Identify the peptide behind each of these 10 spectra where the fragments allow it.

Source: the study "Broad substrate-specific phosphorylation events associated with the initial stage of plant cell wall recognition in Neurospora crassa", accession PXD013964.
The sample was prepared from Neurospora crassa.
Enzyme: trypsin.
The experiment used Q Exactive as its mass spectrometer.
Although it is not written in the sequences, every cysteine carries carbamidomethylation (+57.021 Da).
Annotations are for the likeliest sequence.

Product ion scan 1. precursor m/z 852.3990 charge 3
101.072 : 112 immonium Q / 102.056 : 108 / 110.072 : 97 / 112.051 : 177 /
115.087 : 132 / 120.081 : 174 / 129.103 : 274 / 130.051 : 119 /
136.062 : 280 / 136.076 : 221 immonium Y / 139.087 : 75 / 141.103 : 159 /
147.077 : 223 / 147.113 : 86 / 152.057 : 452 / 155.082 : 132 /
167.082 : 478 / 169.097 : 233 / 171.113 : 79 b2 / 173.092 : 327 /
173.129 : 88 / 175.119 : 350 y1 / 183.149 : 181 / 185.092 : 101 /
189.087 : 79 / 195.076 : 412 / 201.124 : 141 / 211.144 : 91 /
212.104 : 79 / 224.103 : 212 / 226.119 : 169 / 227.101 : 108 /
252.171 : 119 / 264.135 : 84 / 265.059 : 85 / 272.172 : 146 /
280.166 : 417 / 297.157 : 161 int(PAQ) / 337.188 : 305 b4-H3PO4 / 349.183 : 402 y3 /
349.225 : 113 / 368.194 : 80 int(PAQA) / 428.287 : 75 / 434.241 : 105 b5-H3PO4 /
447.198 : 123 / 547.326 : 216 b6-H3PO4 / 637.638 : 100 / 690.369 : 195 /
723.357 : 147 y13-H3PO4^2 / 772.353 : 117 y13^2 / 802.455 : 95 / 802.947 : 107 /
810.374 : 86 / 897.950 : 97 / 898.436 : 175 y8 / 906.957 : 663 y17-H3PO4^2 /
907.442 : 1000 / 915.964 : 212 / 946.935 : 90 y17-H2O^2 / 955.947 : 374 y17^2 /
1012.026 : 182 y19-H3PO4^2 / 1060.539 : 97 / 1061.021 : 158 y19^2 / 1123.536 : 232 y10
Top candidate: LGPS[+79.9663]PIPAQAPRS[+79.9663]PQTYAVDSSR
Certainty: 0.90
Mods: phosphorylation on S4 and phosphorylation on S13
Theoretical neutral mass: 2554.1618 Da
Intensity explained: 33%
From protein: Uncharacterized protein (NCU03260, Q7SEG8)
Location: 316-338
Neutral mass: 2554.175 Da

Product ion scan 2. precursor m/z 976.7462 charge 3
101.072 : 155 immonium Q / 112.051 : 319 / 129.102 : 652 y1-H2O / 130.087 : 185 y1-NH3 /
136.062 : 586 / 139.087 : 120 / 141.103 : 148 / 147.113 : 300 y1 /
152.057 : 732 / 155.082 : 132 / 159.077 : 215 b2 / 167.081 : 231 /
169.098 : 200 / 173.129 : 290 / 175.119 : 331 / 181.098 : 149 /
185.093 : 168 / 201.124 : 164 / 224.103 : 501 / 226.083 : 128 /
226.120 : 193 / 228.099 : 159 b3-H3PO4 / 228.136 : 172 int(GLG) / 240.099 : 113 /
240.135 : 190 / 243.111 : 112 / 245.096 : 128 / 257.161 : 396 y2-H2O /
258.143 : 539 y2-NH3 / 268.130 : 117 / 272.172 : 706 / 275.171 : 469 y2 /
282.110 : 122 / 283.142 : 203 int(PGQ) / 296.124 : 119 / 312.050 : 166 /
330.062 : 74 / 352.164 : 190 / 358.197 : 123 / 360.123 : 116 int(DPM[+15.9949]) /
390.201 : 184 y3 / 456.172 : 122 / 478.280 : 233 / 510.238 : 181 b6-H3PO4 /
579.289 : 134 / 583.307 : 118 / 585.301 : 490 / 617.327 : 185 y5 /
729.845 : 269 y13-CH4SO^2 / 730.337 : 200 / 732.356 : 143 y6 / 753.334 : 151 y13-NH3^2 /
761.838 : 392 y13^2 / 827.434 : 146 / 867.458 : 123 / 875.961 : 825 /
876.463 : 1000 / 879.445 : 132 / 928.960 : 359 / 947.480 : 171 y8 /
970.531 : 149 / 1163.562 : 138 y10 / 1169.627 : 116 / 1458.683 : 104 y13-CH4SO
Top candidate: SAS[+79.9663]PGQNLNGLGDDPM[+15.9949]DTDSKDNLDQK
Certainty: 0.85
Mods: phosphorylation on S3 and oxidation on M16
Theoretical neutral mass: 2927.2128 Da
Intensity explained: 34%
From protein: SOM1 protein (NCU05791, V5IKI4)
Location: 103-129
Neutral mass: 2927.217 Da

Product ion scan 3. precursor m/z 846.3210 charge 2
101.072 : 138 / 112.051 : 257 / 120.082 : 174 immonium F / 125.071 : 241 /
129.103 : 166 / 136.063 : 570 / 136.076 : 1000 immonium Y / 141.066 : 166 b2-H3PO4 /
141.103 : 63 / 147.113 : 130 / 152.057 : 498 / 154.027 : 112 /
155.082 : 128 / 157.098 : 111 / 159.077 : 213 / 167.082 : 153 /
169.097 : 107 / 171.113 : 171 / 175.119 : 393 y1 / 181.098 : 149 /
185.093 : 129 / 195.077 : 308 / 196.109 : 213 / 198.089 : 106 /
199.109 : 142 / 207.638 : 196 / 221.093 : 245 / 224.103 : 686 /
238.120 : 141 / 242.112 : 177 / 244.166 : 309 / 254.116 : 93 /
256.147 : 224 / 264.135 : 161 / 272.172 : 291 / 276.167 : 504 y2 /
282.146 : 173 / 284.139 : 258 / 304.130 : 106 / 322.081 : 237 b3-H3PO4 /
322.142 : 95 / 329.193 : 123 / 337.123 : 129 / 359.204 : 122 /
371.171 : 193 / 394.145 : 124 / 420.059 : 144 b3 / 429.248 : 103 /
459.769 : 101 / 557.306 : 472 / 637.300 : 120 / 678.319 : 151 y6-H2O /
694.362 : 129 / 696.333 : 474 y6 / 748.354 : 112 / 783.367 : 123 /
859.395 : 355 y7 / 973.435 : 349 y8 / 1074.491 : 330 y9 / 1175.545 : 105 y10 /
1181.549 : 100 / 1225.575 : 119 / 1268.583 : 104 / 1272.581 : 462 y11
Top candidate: S[+79.9663]AT[+79.9663]PTTNYGSFETR
Certainty: 0.99
Mods: phosphorylation on S1 and phosphorylation on T3
Theoretical neutral mass: 1690.6277 Da
Intensity explained: 34%
From protein: Transmembrane domain transporter (NCU03783, Q1K7A0)
Location: 137-150
Neutral mass: 1690.627 Da

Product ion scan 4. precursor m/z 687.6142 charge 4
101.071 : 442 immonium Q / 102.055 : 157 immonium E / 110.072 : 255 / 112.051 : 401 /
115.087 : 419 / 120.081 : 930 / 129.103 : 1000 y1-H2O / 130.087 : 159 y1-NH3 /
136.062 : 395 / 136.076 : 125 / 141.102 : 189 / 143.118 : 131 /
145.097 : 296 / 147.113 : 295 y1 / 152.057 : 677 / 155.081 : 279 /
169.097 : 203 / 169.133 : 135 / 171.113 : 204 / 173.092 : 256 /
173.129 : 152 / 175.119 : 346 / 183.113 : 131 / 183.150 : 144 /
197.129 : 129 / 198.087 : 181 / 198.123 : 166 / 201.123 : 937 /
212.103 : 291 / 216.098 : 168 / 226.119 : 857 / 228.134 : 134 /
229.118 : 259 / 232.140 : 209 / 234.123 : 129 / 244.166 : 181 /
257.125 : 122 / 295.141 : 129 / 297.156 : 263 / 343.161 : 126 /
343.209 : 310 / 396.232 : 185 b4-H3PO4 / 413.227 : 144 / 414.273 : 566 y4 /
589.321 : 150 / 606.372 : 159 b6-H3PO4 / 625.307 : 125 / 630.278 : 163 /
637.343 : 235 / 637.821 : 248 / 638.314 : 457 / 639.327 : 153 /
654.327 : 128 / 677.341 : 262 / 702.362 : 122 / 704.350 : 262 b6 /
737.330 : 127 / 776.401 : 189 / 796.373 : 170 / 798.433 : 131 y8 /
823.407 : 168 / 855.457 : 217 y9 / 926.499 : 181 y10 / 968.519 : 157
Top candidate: GRLS[+79.9663]PLPQAVQGAQPQLAGPTGEPGIK
Certainty: 0.90
Mods: phosphorylation on S4
Theoretical neutral mass: 2746.4167 Da
Intensity explained: 22%
From protein: Histone deacetylation protein Rxt3 (NCU08417, V5INS1)
Location: 556-582
Neutral mass: 2746.428 Da

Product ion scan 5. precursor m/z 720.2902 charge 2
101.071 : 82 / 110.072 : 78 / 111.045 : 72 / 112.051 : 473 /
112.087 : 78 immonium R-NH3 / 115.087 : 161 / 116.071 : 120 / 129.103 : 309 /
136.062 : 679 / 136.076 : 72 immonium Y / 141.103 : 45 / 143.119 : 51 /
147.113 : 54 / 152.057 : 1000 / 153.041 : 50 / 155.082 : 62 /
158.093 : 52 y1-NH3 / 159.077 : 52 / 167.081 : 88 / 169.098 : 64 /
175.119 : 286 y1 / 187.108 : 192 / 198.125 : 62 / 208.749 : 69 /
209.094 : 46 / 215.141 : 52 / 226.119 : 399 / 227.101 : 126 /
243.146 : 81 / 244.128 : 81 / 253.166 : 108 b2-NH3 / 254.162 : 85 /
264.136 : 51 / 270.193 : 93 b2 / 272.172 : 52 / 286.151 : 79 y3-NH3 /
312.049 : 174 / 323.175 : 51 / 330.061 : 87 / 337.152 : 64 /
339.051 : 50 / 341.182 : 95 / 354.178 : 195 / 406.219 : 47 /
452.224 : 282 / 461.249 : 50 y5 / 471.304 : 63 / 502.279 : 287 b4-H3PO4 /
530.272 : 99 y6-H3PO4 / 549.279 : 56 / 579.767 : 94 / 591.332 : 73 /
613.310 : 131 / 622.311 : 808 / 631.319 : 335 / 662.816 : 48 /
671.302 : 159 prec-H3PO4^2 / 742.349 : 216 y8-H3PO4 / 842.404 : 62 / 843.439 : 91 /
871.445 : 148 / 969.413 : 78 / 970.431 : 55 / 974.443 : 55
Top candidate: LRYS[+79.9663]PDS[+79.9663]ASGAR
Certainty: 0.85
Mods: phosphorylation on S4 and phosphorylation on S7
Theoretical neutral mass: 1438.5643 Da
Intensity explained: 17%
From protein: Uncharacterized protein (NCU04661, Q7S3B3)
Location: 649-660
Neutral mass: 1438.566 Da

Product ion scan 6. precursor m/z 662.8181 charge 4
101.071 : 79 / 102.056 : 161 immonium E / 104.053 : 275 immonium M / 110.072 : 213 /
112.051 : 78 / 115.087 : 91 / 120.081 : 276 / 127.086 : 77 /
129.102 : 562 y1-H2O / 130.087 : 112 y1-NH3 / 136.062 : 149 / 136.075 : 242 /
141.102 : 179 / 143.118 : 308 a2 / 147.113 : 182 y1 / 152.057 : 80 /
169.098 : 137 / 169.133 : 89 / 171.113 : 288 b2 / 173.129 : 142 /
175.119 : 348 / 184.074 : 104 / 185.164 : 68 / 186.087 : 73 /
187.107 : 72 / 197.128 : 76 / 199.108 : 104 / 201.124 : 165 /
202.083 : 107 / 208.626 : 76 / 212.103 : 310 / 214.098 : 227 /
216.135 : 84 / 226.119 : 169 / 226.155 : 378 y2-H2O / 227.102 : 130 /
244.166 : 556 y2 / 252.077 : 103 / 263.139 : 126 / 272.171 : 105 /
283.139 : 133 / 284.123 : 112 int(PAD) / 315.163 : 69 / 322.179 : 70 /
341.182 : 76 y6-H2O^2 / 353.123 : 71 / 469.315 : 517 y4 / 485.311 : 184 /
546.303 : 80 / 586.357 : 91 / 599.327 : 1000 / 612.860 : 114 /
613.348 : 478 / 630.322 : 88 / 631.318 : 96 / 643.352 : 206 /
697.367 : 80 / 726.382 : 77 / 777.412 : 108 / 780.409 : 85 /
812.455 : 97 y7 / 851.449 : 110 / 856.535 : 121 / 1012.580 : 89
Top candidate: VANSIVSKEPADMST[+79.9663]PELDDPKPK
Certainty: 0.25
Competing matches: VANS[+79.9663]IVSKEPADMSTPELDDPKPK (confidence 0.15); VANSIVSKEPADMS[+79.9663]TPELDDPKPK (confidence 0.10); VANSIVS[+79.9663]KEPADMSTPELDDPKPK (confidence 0.05)
Positional isomers that this scan does not fully resolve.
Neutral mass: 2647.243 Da

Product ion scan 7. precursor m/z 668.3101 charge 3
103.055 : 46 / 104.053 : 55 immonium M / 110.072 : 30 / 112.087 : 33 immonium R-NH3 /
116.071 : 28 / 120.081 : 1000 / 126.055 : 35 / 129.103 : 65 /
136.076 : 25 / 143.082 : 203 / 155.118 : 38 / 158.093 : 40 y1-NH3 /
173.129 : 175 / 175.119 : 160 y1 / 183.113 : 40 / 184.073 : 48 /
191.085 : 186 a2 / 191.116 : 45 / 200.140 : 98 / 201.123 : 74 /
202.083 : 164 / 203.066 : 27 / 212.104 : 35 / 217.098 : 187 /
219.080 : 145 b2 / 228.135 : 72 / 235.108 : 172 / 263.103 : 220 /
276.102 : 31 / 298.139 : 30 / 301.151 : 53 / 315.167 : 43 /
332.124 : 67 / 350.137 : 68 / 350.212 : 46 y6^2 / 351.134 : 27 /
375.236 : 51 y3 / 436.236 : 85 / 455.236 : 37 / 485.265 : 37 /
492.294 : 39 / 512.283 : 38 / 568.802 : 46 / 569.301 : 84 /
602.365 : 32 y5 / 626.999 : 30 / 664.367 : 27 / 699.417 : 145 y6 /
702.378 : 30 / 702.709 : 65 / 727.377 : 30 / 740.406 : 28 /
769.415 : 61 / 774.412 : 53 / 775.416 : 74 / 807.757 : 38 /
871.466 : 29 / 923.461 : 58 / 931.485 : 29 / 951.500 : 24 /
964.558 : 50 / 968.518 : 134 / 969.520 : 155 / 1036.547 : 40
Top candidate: SMLGMSMANTS[+79.9663]LPNISLR
Certainty: 0.65
Competing matches: SMLGMSMANT[+79.9663]SLPNISLR (confidence 0.20); SMLGMS[+79.9663]MANTSLPNISLR (confidence 0.05)
Positional isomers that this scan does not fully resolve.
From protein: SAC3/GANP/THP3 conserved domain-containing protein (NCU01288, V5IMZ5)
Location: 1320-1337
Neutral mass: 2001.908 Da

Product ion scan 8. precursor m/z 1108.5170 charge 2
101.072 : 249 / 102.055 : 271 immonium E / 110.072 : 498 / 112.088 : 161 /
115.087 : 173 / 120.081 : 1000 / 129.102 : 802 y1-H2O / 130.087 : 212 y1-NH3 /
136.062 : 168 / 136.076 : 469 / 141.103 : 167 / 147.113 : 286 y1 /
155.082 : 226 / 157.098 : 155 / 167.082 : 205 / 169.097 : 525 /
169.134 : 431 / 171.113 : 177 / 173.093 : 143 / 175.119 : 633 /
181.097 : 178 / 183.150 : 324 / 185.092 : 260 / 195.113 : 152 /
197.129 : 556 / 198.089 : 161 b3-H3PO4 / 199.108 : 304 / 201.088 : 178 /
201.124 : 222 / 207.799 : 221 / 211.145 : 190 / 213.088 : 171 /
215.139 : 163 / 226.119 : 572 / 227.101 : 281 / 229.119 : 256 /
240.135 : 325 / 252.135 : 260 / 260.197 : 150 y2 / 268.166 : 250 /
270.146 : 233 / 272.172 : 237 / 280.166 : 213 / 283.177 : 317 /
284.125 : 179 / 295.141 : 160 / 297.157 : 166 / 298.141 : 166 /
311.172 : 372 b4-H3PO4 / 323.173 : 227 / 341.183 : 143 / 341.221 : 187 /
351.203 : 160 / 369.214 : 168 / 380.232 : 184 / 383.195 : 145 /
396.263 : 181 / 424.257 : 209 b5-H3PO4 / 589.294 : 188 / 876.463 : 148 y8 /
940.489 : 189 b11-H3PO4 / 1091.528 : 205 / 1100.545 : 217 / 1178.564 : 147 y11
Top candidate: AS[+79.9663]GLLSSAAAEGNMAEDVTTLK
Certainty: 0.65
Competing matches: ASGLLS[+79.9663]SAAAEGNMAEDVTTLK (confidence 0.10); ASGLLSS[+79.9663]AAAEGNMAEDVTTLK (confidence 0.10)
Positional isomers that this scan does not fully resolve.
From protein: DUF7603 domain-containing protein (NCU02049, Q7SF29)
Location: 1295-1316
Neutral mass: 2215.019 Da

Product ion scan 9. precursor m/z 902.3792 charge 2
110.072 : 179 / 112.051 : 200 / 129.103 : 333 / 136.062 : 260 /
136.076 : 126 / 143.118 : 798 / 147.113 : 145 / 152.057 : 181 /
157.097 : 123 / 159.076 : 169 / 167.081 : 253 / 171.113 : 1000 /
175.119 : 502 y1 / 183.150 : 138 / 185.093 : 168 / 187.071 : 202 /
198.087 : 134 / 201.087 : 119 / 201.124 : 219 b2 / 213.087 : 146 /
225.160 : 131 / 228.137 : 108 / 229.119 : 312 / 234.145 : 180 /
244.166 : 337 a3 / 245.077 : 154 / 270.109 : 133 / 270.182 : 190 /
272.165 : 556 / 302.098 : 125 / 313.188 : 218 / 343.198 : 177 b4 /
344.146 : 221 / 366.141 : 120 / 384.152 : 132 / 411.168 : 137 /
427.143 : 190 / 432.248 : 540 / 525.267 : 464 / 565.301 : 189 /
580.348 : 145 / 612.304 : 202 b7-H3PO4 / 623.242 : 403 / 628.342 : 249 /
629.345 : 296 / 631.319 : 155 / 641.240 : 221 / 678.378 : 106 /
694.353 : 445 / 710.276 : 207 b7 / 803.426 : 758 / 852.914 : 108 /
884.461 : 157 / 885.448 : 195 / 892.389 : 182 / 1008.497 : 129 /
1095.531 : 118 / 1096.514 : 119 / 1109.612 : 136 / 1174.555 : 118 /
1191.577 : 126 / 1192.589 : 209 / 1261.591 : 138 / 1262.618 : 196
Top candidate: TVAAAT[+79.9663]DPAT[+79.9663]QWQQR
Certainty: 0.90
Mods: phosphorylation on T6 and phosphorylation on T10
Theoretical neutral mass: 1802.7390 Da
Intensity explained: 11%
From protein: Uncharacterized protein (NCU01781, Q1K5P8)
Location: 118-132
Neutral mass: 1802.744 Da

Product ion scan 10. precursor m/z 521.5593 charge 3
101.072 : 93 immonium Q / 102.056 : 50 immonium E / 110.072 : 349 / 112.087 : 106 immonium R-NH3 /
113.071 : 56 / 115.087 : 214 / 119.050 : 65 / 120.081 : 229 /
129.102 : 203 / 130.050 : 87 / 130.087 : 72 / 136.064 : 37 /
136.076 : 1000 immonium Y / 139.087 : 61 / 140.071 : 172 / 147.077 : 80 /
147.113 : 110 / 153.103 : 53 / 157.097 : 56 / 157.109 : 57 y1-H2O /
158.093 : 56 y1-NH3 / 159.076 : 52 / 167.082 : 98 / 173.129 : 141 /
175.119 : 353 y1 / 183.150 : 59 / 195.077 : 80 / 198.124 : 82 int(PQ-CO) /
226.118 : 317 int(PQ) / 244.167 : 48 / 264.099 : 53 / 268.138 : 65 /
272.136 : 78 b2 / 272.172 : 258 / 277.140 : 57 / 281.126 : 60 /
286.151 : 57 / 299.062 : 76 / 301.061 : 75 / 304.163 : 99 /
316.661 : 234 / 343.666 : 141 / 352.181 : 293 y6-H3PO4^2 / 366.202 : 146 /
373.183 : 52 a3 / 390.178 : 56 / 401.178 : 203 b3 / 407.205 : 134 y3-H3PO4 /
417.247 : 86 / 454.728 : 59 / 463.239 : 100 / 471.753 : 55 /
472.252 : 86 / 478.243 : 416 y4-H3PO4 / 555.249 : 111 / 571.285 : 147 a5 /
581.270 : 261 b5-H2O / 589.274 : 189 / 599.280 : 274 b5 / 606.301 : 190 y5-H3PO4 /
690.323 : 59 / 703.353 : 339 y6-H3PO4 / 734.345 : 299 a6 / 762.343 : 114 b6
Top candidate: RDEPTYPQAYS[+79.9663]R
Certainty: 0.99
Mods: phosphorylation on S11
Theoretical neutral mass: 1561.6562 Da
Intensity explained: 52%
From protein: J domain-containing protein (NCU04145, Q1K7L2)
Location: 511-522
Neutral mass: 1561.656 Da